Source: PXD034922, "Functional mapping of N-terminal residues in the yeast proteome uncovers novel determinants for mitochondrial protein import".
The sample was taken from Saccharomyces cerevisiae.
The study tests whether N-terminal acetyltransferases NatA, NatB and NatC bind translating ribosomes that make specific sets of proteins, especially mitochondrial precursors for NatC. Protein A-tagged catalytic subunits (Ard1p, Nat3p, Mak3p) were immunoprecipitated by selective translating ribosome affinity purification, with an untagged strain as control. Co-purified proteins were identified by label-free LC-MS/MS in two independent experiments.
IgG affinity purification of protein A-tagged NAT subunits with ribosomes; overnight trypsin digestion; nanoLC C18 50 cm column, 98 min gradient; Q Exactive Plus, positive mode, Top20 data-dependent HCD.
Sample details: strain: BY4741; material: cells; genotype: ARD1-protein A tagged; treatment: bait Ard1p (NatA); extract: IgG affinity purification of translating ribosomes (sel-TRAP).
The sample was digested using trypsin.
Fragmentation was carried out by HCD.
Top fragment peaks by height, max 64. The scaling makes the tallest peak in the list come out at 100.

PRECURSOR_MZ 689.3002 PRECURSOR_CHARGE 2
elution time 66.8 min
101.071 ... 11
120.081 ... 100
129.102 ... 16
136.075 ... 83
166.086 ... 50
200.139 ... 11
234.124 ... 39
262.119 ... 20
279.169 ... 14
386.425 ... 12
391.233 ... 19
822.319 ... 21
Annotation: 120.08 is imm(F); 136.08 is imm(Y); 166.09 is y1; 234.12 is a2; 822.32 is b7; 262.12 is b2; 279.17 is y2
Top candidate: NFTDTNEYNIF (probable, 85%)
Monoisotopic mass: 1376.5885 Da
Organism: Saccharomyces cerevisiae
Specificity: one end was not made by the enzyme
Stretches of unproven order: N1-F2, T3-E7, Y8-N9